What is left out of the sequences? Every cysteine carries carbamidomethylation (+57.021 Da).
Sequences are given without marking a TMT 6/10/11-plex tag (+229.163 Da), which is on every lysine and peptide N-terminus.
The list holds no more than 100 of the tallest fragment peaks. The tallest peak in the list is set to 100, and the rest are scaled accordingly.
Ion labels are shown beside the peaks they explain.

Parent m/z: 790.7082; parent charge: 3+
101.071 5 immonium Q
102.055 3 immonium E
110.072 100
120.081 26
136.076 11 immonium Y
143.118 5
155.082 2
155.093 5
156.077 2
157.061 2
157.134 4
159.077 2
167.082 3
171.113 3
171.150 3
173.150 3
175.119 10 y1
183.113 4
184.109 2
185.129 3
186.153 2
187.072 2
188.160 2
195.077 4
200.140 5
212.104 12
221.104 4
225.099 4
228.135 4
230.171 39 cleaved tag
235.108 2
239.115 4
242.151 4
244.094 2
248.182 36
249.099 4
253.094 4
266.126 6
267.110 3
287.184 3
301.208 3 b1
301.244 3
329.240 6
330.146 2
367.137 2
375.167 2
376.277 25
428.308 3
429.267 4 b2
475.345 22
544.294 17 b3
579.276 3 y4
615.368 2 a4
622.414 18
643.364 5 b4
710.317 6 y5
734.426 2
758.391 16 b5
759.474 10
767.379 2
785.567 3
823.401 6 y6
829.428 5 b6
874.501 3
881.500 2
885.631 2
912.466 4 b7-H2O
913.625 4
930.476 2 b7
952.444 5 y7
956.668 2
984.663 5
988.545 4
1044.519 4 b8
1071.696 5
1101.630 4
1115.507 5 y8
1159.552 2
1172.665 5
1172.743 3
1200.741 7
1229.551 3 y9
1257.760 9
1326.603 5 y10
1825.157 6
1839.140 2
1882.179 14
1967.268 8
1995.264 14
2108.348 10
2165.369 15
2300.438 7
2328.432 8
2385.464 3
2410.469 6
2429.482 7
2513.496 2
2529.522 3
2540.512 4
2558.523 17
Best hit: AQDVDATNPNYEIMCMIR (confidence 0.99)
Modified residues: only the fixed ones
Calculated monoisotopic mass: 2369.1017 Da
Precursor error: +0.5 ppm
Explained intensity: 22%
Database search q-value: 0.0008
From protein: Kinesin-like protein KIF2A (KIF2A, O00139)
Organism: Homo sapiens
Order taken from the database: C15-I17

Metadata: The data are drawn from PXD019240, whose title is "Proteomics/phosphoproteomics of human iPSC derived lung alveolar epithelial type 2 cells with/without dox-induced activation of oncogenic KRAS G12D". The sample derives from Homo sapiens. Sample details: strain: iPSC line with NKX2-1 GFP and SFTPC tdTomato reporters; material: iPSC-derived alveolar epithelial type 2 cells; genotype: doxycycline-inducible KRAS G12D in AAVS1; extract: whole proteome; tmt mix: doxycycline vs vehicle. Protease used: trypsin. The spectra were recorded on Q Exactive HF-X. Fragment peaks have been charge-reduced to 1+ wherever their charge could be determined.